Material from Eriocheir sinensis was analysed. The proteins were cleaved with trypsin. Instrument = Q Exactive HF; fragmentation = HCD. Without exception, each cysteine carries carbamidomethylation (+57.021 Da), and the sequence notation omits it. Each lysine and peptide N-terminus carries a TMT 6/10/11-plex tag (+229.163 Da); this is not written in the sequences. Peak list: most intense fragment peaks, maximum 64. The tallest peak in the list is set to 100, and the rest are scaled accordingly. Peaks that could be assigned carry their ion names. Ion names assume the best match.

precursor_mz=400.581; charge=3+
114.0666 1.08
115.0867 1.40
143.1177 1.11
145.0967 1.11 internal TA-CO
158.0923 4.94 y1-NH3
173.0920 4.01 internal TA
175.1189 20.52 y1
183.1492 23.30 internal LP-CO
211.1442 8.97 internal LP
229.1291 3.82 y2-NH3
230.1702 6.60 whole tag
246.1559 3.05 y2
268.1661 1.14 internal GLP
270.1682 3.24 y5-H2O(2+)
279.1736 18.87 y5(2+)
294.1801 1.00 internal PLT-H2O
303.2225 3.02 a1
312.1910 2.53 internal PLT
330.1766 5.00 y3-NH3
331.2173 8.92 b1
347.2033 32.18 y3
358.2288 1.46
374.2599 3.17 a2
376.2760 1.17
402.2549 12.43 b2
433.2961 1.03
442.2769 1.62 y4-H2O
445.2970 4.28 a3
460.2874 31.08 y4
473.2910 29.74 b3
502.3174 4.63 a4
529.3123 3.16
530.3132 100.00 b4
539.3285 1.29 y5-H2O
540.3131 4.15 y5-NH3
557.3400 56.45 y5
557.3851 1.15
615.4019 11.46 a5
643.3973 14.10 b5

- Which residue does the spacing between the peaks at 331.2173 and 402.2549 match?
  Delta = 71.0376; match: alanine (A) (residue mass 71.0371).

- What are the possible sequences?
  TAAGLPLTAR
Probability: 0.99
Not ruled out: none

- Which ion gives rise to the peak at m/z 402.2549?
  m/z 402.2549: b2, the first 2 residues (TA), charge 1+.

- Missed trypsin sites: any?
  No.